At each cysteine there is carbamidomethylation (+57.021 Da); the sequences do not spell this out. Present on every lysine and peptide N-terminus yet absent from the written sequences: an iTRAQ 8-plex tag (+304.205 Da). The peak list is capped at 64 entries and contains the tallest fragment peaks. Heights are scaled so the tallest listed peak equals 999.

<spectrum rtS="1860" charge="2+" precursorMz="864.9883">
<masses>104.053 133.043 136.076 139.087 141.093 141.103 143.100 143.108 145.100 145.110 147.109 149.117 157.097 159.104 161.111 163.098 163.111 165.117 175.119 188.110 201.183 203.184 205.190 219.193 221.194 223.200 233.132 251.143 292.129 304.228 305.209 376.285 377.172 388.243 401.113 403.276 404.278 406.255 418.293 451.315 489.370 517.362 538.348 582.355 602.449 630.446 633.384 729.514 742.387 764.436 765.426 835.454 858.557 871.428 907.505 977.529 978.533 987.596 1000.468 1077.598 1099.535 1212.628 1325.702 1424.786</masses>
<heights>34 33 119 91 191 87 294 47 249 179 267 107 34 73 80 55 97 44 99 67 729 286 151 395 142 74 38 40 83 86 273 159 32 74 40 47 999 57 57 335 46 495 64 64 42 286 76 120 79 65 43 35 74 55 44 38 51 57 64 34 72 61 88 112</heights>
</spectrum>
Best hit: VIIVEECMK 0.90
Mass error: -8.9 ppm; Intensity explained: 40%; From protein: Pyruvate dehydrogenase E1 component beta subunit (acoB, B0JP73); Order not shown by the fragments: none
Peak annotations: b1 (404.278) | b2 (517.362) | y1 (451.315) | b3 (630.446) | whole tag (305.209) | a1 (376.285) | b4 (729.514) | y8 (1325.702) | y3 (742.387) | b5 (858.557) | y6 (1099.535) | y2 (582.355) | y5 (1000.468) | y7 (1212.628) | b6 (987.596) | y4 (871.428) | a2 (489.370) | a3 (602.449) | immonium M (104.053) | immonium C(cam) (133.043)

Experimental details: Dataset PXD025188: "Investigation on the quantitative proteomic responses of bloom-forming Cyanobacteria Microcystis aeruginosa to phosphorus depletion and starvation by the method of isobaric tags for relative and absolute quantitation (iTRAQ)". Biological source: Microcystis aeruginosa. Recorded for this sample: strain: FACHB-905; material: cells; medium: BG-11 with varied phosphorus; time: 7 days; mixed conditions: phosphorus 5.4 mg/L (2 replicates), 0.054 mg/L (3 replicates), 0 mg/L (3 replicates); fraction: SCX fraction 5. Proteins were digested with trypsin. Spectra were recorded on Q Exactive HF using HCD fragmentation.